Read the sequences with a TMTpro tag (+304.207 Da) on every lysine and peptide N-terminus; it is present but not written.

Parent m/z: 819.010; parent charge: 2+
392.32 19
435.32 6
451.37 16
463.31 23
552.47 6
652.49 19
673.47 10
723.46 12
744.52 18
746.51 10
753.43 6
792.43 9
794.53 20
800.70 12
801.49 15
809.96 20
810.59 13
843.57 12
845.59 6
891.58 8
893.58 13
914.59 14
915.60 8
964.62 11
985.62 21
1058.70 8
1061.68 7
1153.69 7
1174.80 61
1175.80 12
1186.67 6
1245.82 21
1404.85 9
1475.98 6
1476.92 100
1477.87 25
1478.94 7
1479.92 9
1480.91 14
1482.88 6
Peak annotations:
ion	m/z
b_1	392.32
a_2	435.32
b_2	463.31
y_6	652.49
b_4	673.47
y_7	723.46
b_5	744.52
y_8	794.53
precursor-H2O++	809.96
b_6	843.57
y_9	893.58
b_7	914.59
b_7 iso1	915.60
y_10	964.62
b_8	985.62
b_10	1153.69
y_12	1174.80
y_12 iso1	1175.80
y_13	1245.82
Proposed peptides: {"SAPLAVAAPAPVLR": "confident, 99%"}
Modifications: only the fixed ones; Matched intensity: 52%; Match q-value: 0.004; Protein: Ccp84Ae (Ccp84Ae, O97062); Taxon: Drosophila melanogaster

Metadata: organism=Drosophila melanogaster. Recorded for this sample: material: larval brain; extract: streptavidin pull-down of biotinylated proteins. Digestion of the proteins employed trypsin. Fragmentation was carried out by CID, with Orbitrap Fusion Lumos as the instrument. Fragment masses are of low resolution, good to about 0.5 m/z.